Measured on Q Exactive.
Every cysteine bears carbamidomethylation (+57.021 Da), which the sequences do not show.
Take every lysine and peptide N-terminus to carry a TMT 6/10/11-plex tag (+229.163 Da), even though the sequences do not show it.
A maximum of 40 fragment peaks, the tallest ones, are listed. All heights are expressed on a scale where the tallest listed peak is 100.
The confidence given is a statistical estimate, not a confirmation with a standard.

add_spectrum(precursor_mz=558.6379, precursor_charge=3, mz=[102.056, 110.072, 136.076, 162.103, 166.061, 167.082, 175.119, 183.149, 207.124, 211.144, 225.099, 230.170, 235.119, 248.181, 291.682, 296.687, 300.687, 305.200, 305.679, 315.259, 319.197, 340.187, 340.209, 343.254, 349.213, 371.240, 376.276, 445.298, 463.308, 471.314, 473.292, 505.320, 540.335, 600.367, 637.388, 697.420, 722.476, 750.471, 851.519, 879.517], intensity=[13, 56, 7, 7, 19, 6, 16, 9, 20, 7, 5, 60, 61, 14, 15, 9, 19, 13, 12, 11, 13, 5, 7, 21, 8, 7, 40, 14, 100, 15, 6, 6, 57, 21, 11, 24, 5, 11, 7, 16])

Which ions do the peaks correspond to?
376.276 → y1 +K
463.308 → y2 +S
600.367 → y3 +H
300.687 → y3^2
697.420 → y4 +P
349.213 → y4^2
343.254 → b1 +L
471.314 → b2 +Q
445.298 → y2-18
291.682 → y3-18^2
340.209 → y4-18^2
540.335 → b3-98
637.388 → b4-98
750.471 → b5-98
879.517 → b6-98
315.259 → a1
183.149 → internal PL-28
207.124 → internal PH-28
211.144 → internal PL
225.099 → internal HS
235.119 → internal PH
340.187 → internal PLE
102.056 → Imm-E
110.072 → Imm-H
230.170 → cleaved tag

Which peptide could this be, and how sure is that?
* LQS[Phospho]PLEPHSK [almost certain]